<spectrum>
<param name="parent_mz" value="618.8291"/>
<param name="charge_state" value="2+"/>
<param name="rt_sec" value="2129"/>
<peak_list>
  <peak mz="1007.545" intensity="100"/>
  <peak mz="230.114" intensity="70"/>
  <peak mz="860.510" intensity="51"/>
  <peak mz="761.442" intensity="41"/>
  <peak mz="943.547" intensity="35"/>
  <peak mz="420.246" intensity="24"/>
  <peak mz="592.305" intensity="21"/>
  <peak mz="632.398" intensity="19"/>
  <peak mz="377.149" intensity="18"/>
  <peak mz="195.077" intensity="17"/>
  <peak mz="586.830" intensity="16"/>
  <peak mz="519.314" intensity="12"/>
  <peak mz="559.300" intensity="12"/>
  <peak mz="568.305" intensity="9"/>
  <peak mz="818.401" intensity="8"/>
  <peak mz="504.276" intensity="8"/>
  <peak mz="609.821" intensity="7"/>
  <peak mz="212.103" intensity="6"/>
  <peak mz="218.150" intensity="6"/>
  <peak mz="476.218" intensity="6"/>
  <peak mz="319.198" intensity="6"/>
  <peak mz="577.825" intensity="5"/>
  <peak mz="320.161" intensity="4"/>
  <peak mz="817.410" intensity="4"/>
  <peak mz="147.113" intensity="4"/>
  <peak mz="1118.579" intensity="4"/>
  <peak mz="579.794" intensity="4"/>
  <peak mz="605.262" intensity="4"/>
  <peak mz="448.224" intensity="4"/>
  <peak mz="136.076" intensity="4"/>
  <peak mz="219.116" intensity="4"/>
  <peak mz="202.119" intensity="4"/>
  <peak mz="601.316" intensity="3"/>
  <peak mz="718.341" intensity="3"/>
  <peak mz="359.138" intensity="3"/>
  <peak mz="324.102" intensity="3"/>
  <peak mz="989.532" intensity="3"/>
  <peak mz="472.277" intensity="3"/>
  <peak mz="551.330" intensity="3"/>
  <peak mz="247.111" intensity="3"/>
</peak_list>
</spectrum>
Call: TQM(+15.99)VELVTTAK (confidence 0.99)
Modified residues: oxidation on M3
Monoisotopic mass: 1235.6431 Da
Precursor mass error: +0.4 ppm
Explained intensity: 87%
Protein match: CO-methylating acetyl-CoA synthase (codH, A0A916KM69)
Protein positions: 352-362
Protein's organism: Dehalococcoides mccartyi
Neutral mass: 1235.644 Da
Order not fixed by the main ion series: none
Fragment ions: y1 (147.113), a2 (202.119), b2-H2O (212.103), y2 (218.150), internal M(+15.99)V-CO (219.116), b2 (230.114), internal M(+15.99)V (247.111), y3 (319.198), b3-H2O (359.138), b3 (377.149), y4 (420.246), a4 (448.224), y9-CH4SO(2+) (472.277), b4 (476.218), y9(2+) (504.276), y5 (519.314), y10-H2O(2+) (559.300), y10(2+) (568.305), precursor-CH4SO(2+) (586.830), b5 (605.262), precursor-H2O(2+) (609.821), y6 (632.398), b6 (718.341), y7 (761.442), b7 (817.410), y8 (860.510), y9-CH4SO (943.547), y9-H2O (989.532), y9 (1007.545), y10-NH3 (1118.579)

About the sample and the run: Sample from Dehalococcoides mccartyi CBDB1. Conditions of this sample: strain: CBDB1; material: cells; medium: carbonate-buffered synthetic medium with acetate, hydrogen and 1,2,3-trichlorobenzene. Proteins were digested with trypsin.